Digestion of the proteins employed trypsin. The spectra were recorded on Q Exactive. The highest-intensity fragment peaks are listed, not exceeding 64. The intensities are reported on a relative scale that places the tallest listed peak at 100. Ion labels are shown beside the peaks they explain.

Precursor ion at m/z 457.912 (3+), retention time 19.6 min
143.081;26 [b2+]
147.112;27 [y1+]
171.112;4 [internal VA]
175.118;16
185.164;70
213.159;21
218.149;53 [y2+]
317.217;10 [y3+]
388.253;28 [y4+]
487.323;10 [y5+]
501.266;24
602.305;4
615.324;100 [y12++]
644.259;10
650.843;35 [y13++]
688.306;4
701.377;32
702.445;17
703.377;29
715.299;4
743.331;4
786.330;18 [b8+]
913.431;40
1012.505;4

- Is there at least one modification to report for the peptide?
  No, there is none to report.

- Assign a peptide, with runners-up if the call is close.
  #1 AAADRGEDVVAVAK (confidence 99%)

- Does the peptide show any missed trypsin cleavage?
  1 left uncut: after R5.

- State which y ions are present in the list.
  y1, y2, y3, y4, y5, y12 and y13.

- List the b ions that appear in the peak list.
  b2 and b8.

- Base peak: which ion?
  What appears at m/z 615.324 is y12++, namely the last 12 residues (ADRGEDVVAVAK), charge 2+.